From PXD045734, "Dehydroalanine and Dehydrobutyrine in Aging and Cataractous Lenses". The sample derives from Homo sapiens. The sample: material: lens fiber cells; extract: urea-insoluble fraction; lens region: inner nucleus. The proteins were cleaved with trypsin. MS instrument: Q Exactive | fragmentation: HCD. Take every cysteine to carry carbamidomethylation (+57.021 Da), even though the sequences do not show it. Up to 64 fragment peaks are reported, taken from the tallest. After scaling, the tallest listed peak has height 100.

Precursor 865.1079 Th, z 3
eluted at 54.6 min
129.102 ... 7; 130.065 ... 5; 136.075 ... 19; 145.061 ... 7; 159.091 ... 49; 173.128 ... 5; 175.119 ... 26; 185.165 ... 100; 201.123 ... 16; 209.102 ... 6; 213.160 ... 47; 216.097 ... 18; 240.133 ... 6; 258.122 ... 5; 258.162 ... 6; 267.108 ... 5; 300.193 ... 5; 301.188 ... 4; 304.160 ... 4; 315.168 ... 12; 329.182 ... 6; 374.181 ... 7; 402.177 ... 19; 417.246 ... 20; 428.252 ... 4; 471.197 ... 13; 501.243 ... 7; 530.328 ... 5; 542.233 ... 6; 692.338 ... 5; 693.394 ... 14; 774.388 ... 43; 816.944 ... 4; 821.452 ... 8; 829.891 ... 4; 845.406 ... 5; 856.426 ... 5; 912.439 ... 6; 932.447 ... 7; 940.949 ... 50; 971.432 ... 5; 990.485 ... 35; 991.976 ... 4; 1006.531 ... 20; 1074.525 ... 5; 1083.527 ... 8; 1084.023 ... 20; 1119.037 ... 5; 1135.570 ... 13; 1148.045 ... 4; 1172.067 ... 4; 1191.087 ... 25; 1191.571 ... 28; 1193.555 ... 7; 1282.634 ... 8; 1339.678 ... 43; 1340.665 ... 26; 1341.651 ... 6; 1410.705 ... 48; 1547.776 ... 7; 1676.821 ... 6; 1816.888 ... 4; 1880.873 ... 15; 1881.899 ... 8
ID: VLSGAWVGFEHAGFQ(deam)GQQYILER
Posterior probability: 99%
Modifications: deamidation on Q15
Chemical formula: C120H173N31O34
Precursor mass error: +9.9 ppm
Explained intensity: 82%
Bond coverage: 20 of 22
From protein: Beta-crystallin A4 (CRYBA4, P53673)
Location: 49-71
Taxon: Homo sapiens
Neutral mass: 2592.302 Da
Stretches of unproven order: V1-L2, G16-Q17
Labelled peaks: a2 at 185.165; y16^2 at 940.949; W immonium at 159.091; y12 at 1410.705; b2 at 213.160; y11 at 1339.678; y13^2 at 774.388; y17^2 at 990.485; y1 at 175.119; y21^2 at 1191.087; y18^2 isotope at 1084.023; y8 at 1006.531; y3 at 417.246; Y immonium at 136.075; int SGAW at 402.177; int SGA at 216.097; int LS at 201.123; y16 at 1880.873; y5 at 693.394; y9 at 1135.570; int GFEH at 471.197; y18^2 at 1083.527; y10 at 1282.634; y6 at 821.452; y16-17^2 at 932.447; int SG at 145.061; y13 at 1547.776; int LSGA at 329.182; y14 at 1676.821; y15^2 at 912.439; int HA at 209.102; y4 at 530.328; y18-18^2 at 1074.525; int EH at 267.108; int AW at 258.122; int LS-28 at 173.128; y19^2 at 1119.037; b3 at 300.193; y14-18^2 at 829.891; b5 at 428.252; y2 at 304.160